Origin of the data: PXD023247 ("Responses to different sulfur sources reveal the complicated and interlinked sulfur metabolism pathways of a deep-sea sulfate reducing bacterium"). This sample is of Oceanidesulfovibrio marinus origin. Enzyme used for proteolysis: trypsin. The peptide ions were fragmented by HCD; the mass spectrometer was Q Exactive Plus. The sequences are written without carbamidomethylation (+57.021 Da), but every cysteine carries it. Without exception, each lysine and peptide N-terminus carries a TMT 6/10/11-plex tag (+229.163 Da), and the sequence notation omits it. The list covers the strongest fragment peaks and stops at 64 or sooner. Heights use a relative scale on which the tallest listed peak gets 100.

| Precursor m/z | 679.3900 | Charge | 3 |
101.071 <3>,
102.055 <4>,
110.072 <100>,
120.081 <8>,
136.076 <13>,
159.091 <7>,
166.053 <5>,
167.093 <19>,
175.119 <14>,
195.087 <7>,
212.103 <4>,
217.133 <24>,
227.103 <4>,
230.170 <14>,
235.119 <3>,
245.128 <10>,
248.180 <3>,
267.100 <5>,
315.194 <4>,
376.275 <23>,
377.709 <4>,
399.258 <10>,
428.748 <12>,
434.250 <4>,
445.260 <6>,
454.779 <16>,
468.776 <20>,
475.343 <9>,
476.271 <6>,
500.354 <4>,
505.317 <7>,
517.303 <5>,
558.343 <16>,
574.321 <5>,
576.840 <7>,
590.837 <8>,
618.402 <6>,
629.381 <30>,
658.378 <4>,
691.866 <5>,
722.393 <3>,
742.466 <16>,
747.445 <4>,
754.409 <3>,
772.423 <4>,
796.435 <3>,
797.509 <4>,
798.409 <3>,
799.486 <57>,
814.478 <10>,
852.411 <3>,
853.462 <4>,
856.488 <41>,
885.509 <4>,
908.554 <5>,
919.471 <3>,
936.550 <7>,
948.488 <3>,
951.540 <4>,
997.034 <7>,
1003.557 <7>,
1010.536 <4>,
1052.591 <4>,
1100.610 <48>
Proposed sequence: GSAIAIGHPFPETLAGLR
Assignment confidence: confident
Elemental formula: C90[13C]4H151N24[15N]O25
Mass error: +3.2 ppm
Cleavages seen: 10 of 17
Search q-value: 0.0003
Stretches of unproven order: G1-A3, P11-T13, L14-L17
What each peak is: 102.06: imm(E); 110.07: imm(H); 120.08: imm(F); 167.09: internal GH-CO; 175.12: y1; 195.09: internal GH; 217.13: internal PF-CO; 227.10: internal PE; 230.17: whole tag; 235.12: internal HP; 245.13: internal PF; 428.75: y8^2; 445.26: b3; 468.78: b8^2; 517.30: b9^2; 558.34: b4; 590.84: b10^2; 629.38: b5; 742.47: b6; 754.41: b13^2; 799.49: b7; 856.49: y8; 908.55: a8; 936.55: b8; 1003.56: y9; 1100.61: y10